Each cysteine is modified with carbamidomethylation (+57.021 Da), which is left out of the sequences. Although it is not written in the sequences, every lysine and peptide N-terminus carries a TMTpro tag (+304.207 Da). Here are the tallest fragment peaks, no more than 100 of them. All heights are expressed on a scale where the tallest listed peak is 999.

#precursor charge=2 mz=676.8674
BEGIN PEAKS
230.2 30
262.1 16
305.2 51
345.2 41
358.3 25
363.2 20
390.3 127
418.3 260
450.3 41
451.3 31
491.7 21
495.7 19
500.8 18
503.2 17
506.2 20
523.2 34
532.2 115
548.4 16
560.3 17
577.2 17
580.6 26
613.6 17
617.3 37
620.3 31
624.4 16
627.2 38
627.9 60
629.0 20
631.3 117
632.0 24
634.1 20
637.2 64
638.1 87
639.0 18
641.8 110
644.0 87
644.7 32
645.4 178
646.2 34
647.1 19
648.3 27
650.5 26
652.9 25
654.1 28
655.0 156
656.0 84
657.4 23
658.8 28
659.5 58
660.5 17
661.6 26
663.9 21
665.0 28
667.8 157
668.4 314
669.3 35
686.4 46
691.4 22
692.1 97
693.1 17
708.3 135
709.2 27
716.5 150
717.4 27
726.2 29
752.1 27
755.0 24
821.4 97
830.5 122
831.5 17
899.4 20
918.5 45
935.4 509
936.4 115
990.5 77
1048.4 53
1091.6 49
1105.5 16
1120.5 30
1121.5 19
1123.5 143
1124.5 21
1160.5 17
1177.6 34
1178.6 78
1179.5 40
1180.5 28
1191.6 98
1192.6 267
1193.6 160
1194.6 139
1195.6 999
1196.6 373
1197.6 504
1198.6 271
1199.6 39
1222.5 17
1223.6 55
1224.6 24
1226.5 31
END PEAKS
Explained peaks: y2 +SR = 262.1, y3 +T = 363.2, y4 +C = 523.2, y5 +N = 637.2, y6 +A = 708.3, y7 +L = 821.4, y8 +N = 935.4, b1 +I = 418.3, b2 +N = 532.2, b3 +L = 645.4, b4 +A = 716.5, b5 +N = 830.5, b6 +C = 990.5, b7 +T = 1091.6, b8 +S = 1178.6, y3-18 = 345.2, y5-17 = 620.3, y8-17 = 918.5, a1 = 390.3, a3 = 617.3, precursor-18^2+ = 667.8, y6 isotope = 709.2, b4 isotope = 717.4, b5 isotope = 831.5, y8 isotope = 936.4, b8 isotope = 1179.5
Leading candidate: INLANCTSR - 0.99
Precursor error: -0.0 ppm
Share of listed intensity explained: 32%
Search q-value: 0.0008
Protein match: Anillin (ANLN, Q9NQW6)
Observed mass: 1351.720 Da
Order taken from the database: none

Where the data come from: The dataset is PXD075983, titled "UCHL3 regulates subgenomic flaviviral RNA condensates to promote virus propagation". The sample originates from Homo sapiens. For digestion, trypsin was used. Instrument: Q Exactive HF (fragmentation by CID). Fragment masses are of low resolution, good to about 0.5 m/z.